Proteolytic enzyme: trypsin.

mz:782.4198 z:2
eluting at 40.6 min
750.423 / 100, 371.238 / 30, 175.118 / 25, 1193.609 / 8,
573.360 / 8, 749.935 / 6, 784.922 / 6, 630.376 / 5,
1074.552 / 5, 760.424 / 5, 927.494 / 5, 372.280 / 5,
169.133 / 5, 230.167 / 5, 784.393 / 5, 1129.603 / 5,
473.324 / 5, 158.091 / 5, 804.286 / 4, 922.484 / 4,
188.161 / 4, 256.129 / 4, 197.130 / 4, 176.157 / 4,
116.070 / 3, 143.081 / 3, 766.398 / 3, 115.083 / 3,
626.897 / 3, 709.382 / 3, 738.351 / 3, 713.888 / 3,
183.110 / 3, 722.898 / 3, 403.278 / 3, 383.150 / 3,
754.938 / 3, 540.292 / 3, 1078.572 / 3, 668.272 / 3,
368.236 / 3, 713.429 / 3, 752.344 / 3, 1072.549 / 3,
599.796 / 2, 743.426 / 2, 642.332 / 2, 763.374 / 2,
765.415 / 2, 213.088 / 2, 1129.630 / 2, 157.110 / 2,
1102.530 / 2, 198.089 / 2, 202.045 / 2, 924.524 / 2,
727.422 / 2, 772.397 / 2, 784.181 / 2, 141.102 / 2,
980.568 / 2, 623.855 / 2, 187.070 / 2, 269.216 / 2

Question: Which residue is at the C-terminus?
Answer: The residue is arginine (R).

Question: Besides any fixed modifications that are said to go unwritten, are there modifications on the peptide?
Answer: Yes (a TMT 6/10/11-plex tag on the N-terminus and oxidation on M1).

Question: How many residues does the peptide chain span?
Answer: Number of residues: 12.

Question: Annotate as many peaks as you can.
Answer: y1 (175.118) | y3 (371.238) | y9 (927.494) | y10 (1074.552) | b6 (922.484) | b8 (1078.572) | b9 (1193.609) | y1-NH3 (158.091) | b3-CH4SO (573.360) | b4-CH4SO (630.376) | b9-CH4SO (1129.603) | p-CH4SO++ (750.423) | cleaved tag (230.167)

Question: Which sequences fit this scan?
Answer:
- (tmt)-M(ox)IFGVEGVDPVR: firm, 99%

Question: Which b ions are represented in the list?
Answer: b6, b8 and b9.

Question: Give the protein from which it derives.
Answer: ABC transporter domain-containing protein (HaLaN_05813, A0A699YLV3, Haematococcus lacustris), residues 116 to 127.